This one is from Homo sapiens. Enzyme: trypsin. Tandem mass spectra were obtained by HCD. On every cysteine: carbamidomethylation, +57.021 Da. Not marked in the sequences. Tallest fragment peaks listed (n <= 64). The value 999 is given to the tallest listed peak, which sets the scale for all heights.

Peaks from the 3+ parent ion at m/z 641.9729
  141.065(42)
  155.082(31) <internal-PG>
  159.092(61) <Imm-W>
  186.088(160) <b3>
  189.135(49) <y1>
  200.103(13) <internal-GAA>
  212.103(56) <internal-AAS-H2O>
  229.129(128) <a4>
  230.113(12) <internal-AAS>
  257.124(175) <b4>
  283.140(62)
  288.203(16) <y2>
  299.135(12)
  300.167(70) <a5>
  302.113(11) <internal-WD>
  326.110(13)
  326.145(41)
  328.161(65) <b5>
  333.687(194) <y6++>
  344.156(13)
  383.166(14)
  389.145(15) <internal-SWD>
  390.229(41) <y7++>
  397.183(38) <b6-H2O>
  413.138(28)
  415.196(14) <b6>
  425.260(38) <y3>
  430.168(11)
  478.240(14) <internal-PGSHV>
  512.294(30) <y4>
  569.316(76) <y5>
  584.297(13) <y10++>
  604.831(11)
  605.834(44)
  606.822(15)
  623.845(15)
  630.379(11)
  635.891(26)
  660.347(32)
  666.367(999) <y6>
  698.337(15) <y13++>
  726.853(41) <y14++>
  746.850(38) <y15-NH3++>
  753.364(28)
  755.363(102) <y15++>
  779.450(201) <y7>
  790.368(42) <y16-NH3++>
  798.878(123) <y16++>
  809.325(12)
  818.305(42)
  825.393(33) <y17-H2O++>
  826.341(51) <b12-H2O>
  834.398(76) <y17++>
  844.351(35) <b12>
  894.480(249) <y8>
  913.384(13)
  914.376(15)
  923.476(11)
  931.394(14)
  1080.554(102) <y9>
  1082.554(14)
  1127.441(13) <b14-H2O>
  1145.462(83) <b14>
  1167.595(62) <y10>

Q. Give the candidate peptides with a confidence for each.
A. AGGAASGGGGNSWDLPGSHVR[Methyl]
Confidence: very high

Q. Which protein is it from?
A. Ribose-5-phosphate isomerase (RPIA, P49247), residues 22 to 42.

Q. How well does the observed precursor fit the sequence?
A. m/z (calc) = 641.9734; error = -0.8 ppm.